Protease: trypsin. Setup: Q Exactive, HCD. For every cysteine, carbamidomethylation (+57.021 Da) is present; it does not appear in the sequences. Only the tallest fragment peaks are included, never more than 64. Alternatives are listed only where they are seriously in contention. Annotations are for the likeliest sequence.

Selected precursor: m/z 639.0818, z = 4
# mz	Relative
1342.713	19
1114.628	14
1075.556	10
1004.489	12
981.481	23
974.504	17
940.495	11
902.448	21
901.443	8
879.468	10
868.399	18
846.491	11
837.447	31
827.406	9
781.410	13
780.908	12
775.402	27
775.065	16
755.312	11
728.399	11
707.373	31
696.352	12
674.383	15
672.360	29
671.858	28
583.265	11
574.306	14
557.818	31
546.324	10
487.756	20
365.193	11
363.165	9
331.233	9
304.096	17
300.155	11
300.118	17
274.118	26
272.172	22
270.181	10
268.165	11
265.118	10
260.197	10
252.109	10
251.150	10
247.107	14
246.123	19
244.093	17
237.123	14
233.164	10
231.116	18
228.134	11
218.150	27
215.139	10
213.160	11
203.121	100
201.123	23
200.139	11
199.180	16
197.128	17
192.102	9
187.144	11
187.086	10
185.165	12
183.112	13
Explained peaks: 218.150 is y2 | 331.233 is y3 | 546.324 is y5 | 674.383 is y6 | 837.447 is y7 | 974.504 is y8 | 487.756 is y8²⁺ | 1075.556 is y9 | 1342.713 is y12 | 671.858 is y12²⁺ | 728.399 is y13²⁺ | 775.065 is y21³⁺ | 231.116 is b2 | 1004.489 is b18²⁺ | 200.139 is y2-H2O | 201.123 is y2-NH3 | 203.121 is a2 | 268.165 is internal PVA | 304.096 is internal MGD | 365.193 is internal NHI | 672.360 is y12²⁺ iso1 | 775.402 is y21³⁺ iso1
Peptide matches:
* VMGDLSMNHIIPVATHYQSQLAK (strong, 90%)
Formula: C112H181N31O33S2; Calculated mass: 2552.2879 Da; Matched intensity: 44%; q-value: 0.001; Order taken from the database: V1-M2, G3-I10, P12-A14, S19-Q20, A22-K23